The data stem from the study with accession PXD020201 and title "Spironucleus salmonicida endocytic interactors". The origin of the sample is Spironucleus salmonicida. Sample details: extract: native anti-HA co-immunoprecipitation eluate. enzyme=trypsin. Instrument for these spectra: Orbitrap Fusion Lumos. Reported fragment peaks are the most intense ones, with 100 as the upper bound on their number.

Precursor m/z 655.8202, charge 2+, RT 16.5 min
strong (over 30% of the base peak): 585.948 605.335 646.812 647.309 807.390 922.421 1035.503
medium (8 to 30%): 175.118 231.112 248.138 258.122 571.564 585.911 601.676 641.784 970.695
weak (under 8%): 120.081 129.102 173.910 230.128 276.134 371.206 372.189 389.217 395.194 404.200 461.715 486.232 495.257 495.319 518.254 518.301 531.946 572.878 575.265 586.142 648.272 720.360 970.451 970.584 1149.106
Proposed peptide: QFLDSDSSQKR (secure, 99%)
Elemental formula: C54H87N17O21
Error: -0.3 ppm
Intensity explained: 73%
Organism: Spironucleus salmonicida
Residues whose order the peaks leave open: Q1-F2, S8-K10
Fragment annotation:
Imm-F: 120.081
y1: 175.118
a2: 248.138
b2-H2O: 258.122
b2: 276.134
b3-H2O: 371.206
b3-NH3: 372.189
b3: 389.217
y7-H2O 2+: 395.194
y7 2+: 404.200
y8 2+: 461.715
b4-H2O: 486.232
y9 2+: 518.254
y4: 518.301
y5: 605.335
precursor-H2O 2+: 646.812
precursor-NH3 2+: 647.309
y6: 720.360
y7: 807.390
y8: 922.421
y9: 1035.503